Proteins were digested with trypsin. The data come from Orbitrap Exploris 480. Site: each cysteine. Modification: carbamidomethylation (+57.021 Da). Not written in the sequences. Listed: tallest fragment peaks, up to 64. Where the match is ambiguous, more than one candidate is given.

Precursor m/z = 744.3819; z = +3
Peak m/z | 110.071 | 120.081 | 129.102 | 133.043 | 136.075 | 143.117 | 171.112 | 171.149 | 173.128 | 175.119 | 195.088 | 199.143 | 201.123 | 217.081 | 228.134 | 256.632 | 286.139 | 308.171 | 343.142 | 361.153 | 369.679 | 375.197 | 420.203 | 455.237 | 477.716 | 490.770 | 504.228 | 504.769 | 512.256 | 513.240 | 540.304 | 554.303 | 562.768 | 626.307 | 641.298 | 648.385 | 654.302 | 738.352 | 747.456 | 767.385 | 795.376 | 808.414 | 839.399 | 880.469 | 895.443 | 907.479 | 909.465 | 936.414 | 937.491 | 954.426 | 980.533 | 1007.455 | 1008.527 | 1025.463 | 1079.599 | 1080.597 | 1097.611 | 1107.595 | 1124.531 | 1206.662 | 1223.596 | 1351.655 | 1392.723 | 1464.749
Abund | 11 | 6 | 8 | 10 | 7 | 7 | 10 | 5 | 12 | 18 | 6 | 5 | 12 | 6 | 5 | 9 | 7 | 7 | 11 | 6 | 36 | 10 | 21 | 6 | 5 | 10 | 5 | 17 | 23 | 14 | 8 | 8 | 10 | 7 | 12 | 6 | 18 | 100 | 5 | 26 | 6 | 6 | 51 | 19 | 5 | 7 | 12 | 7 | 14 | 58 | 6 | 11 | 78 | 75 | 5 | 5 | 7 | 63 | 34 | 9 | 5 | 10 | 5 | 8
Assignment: VTCVGHIIGAVVADTPEHAER
Confidence: 99%
Also possible: none in contention
Chemical formula: C95H155N29O31S
Precursor mass error: +3.3 ppm
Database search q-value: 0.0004
Ion assignments: immonium H at 110.071; immonium C(cam) at 133.043; int IG-CO at 143.117; int IG at 171.112; int VV-CO at 171.149; a2 at 173.128; y1 at 175.119; int GH at 195.088; int VV at 199.143; b2 at 201.123; int DT at 217.081; int GAV at 228.134; y4^2+ at 256.632; int VAD at 286.139; int GHI at 308.171; b3-H2O at 343.142; b3 at 361.153; y6^2+ at 369.679; y3 at 375.197; y7^2+ at 420.203; y8^2+ at 477.716; y9-H2O^2+ at 504.228; b10^2+ at 504.769; y4 at 512.256; y9^2+ at 513.240; b11^2+ at 554.303; y10^2+ at 562.768; a6 at 626.307; y5 at 641.298; b6 at 654.302; y6 at 738.352; b7 at 767.385; y7 at 839.399; b8 at 880.469; y8-H2O at 936.414; b9 at 937.491; y8 at 954.426; a10 at 980.533; y9-H2O at 1007.455; b10 at 1008.527; y9 at 1025.463; a11 at 1079.599; a11 M+1 at 1080.597; b11 at 1107.595; y10 at 1124.531; b12 at 1206.662; y11 at 1223.596; y13 at 1351.655; b14 at 1392.723; y14 at 1464.749